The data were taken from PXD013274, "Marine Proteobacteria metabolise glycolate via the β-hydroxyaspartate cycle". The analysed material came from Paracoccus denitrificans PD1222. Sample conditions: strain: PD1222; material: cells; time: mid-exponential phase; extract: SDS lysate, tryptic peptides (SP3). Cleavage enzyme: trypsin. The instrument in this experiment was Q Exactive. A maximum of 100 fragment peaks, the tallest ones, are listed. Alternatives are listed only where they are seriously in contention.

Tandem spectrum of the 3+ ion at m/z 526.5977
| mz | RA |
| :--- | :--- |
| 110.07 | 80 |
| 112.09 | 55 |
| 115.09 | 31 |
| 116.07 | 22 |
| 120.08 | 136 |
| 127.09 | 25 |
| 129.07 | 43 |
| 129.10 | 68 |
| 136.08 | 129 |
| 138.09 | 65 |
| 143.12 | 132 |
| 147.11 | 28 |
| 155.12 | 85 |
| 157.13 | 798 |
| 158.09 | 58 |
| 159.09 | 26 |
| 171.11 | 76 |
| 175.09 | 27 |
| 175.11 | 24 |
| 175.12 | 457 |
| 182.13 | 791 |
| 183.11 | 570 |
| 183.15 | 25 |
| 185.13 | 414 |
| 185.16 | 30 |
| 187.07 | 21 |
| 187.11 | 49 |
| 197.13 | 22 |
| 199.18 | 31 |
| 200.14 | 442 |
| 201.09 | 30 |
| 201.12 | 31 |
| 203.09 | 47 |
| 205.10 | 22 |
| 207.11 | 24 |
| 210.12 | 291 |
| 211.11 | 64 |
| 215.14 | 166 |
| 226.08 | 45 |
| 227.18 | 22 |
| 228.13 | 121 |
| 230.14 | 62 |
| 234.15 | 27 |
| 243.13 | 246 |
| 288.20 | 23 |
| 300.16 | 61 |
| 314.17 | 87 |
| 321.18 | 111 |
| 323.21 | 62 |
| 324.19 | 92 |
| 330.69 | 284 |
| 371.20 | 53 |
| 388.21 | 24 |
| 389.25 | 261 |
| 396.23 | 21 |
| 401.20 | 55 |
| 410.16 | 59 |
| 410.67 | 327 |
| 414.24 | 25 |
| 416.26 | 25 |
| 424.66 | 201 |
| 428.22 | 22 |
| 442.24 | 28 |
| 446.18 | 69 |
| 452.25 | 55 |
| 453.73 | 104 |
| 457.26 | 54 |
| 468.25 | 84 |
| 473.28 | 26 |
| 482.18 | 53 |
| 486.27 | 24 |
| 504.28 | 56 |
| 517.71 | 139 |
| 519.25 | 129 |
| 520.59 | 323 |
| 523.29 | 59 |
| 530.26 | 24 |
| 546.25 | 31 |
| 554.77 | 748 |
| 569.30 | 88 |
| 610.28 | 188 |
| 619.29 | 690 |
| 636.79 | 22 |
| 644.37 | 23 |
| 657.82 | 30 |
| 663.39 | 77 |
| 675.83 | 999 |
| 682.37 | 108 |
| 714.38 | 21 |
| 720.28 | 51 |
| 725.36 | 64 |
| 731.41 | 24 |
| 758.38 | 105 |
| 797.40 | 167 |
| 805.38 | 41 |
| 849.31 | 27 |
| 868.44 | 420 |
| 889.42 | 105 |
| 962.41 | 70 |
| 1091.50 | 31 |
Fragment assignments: 175.12 is y1, 288.20 is y2, 389.25 is y3, 504.28 is y4, 330.69 is y5++, 388.21 is y6++, 453.73 is y7++, 519.25 is y8++, 554.77 is y9++, 619.29 is y10++, 675.83 is y11++, 725.36 is y12++, 228.13 is b2, 158.09 is y1-NH3, 486.27 is y4-H2O, 758.38 is y6-NH3, 889.42 is y7-NH3, 1091.50 is y9-NH3, 546.25 is y9-NH3++, 610.28 is y10-H2O++, 210.12 is b2-H2O, 211.11 is b2-NH3, 323.21 is b3-H2O, 324.19 is b3-NH3, 452.25 is b4-H2O, 523.29 is b5-H2O, 636.79 is b11-H2O++, 200.14 is a2, 520.59 is p-H2O+++, 175.09 is int(AM-CO), 197.13 is int(TL-H2O), 201.09 is int(EA), 203.09 is int(AM), 215.14 is int(TL), 243.13 is int(LE), 314.17 is int(LEA), 112.09 is immonium R-NH3
Best match: QVLEAMMDRDTLR 0.99
Mods: none
Molecular formula: C64H112N20O22S2
Explained intensity: 50%
Bond coverage: 12 of 12
Protein: Transcriptional regulator, MarR family (Pden_2601, A1B594)
Position in protein: 148-160
Looks chimeric with: ALADLTFSSK, charge 2, m/z 526.79; its peaks: 147.11 is y1, 185.13 is b2, 234.15 is y2, 321.18 is y3, 371.20 is b4, 468.25 is y4, 569.30 is y5, 682.37 is y6, 797.40 is y7, 868.44 is y8